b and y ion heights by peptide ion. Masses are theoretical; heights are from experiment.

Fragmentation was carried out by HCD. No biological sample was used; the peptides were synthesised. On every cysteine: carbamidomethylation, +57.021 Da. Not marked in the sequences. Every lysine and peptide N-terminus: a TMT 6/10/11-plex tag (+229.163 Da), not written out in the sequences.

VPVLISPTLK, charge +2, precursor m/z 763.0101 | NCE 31
(329.239,100) [b1]
(376.276,9) [y1]
(426.291,1) [b2]
(489.360,3) [y2]
(525.360,7) [b3]
(590.407,1) [y3]
(598.894,13) [y9^2+]
(638.444,12) [b4]
(687.460,27) [y4]
(751.528,14) [b5]
(774.492,31) [y5]
(838.560,9) [b6]
(887.576,12) [y6]
(1000.660,8) [y7]
(1099.729,2) [y8]
(1149.745,2) [b9]
(1196.782,93) [y9]

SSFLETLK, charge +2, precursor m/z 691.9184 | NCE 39
(317.202,54) [b1]
(376.276,86) [y1]
(404.234,73) [b2]
(489.360,41) [y2]
(551.303,100) [b3]
(590.407,52) [y3]
(664.387,63) [b4]
(719.450,35) [y4]
(793.429,86) [b5]
(832.534,20) [y5]
(894.477,43) [b6]
(979.603,18) [y6]
(1007.561,15) [b7]
(1066.635,14) [y7]

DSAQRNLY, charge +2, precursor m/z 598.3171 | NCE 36
(182.081,11) [y1]
(295.165,6) [y2]
(345.197,35) [b1]
(394.217,43) [b5^2+]
(432.229,19) [b2]
(451.238,42) [b6^2+]
(503.266,54) [b3]
(507.780,21) [b7^2+]
(565.309,6) [y4]
(631.325,50) [b4]
(693.368,5) [y5]
(764.405,11) [y6]
(787.426,2) [b5]
(851.437,100) [y7]
(901.469,2) [b6]

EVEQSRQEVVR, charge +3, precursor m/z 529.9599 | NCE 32
(175.119,74) [y1]
(274.187,9) [y2]
(359.213,11) [b1]
(373.256,22) [y3]
(458.281,20) [b2]
(479.761,17) [b6^2+]
(501.278,48) [y8^2+]
(502.298,16) [y4]
(543.791,6) [b7^2+]
(587.324,54) [b3]
(608.312,78) [b8^2+]
(615.333,17) [y10^2+]
(630.357,27) [y5]
(657.846,86) [b9^2+]
(707.380,100) [b10^2+]
(715.382,36) [b4]

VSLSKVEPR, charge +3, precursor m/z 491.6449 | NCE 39
(175.119,21) [y1]
(272.172,100) [y2]
(329.239,9) [b1]
(416.271,5) [b2]
(487.326,26) [b5^2+]
(500.283,1) [y4]
(529.355,4) [b3]
(536.860,14) [b6^2+]
(572.848,8) [y8^2+]
(601.381,48) [b7^2+]
(616.387,2) [b4]
(649.908,3) [b8^2+]

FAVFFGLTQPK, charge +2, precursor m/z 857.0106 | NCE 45
(376.276,15) [y1]
(377.239,68) [b1]
(448.276,100) [b2]
(473.328,71) [y2]
(547.344,62) [b3]
(601.387,3) [y3]
(694.413,33) [b4]
(702.435,4) [y4]
(841.481,12) [b5]
(872.540,2) [y6]
(898.502,20) [b6]
(1011.586,4) [b7]
(1112.634,2) [b8]